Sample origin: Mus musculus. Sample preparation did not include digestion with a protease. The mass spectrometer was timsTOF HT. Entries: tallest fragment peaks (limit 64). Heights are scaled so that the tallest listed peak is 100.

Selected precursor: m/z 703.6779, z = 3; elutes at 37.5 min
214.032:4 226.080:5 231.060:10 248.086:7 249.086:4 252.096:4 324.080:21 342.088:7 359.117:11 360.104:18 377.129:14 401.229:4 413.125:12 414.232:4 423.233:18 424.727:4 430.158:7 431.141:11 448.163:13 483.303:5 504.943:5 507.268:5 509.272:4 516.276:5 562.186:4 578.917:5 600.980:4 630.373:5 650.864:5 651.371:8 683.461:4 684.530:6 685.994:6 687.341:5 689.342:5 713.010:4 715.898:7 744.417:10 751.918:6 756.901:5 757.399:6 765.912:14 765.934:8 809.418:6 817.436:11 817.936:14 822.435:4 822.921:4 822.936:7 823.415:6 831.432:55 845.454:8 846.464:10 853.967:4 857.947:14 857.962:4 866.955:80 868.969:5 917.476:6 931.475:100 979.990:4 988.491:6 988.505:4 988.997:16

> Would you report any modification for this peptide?
No.

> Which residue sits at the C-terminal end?
Aspartate, i.e. D.

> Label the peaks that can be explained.
y2: 248.086
y3: 377.129
y4: 448.163
b4: 483.303
b5: 630.373
b6: 744.417
b7: 845.454
b7^2+: 423.233
b8^2+: 516.276
b10^2+: 650.864
b12^2+: 765.912
b13^2+: 831.432
b14^2+: 866.955
b15^2+: 931.475
b16^2+: 988.491
y2-17: 231.060
y3-18: 359.117
y3-17: 360.104
y4-18: 430.158
y4-17: 431.141
y5-17: 562.186
b7-18^2+: 414.232
b8-18^2+: 507.268
b12-18^2+: 756.901
b12-17^2+: 757.399
b13-18^2+: 822.435
b13-17^2+: 822.921
b14-18^2+: 857.947
b16-17^2+: 979.990
b10^2+ isotope: 651.371
b13-18^2+ isotope: 822.936

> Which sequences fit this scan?
RVLNFNTWIRETMAEND
Confidence in the match: high, 99%

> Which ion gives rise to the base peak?
The ion b15^2+ accounts for m/z 931.475: the first 15 residues (RVLNFNTWIRETMAE), charge 2+.

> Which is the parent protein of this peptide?
Kallikrein-1 (Klk1, P15947), residues 245 to 261.

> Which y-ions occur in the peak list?
y2, y3 and y4.

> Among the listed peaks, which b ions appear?
b4, b5, b6, b7, b8, b10, b12, b13, b14, b15 and b16.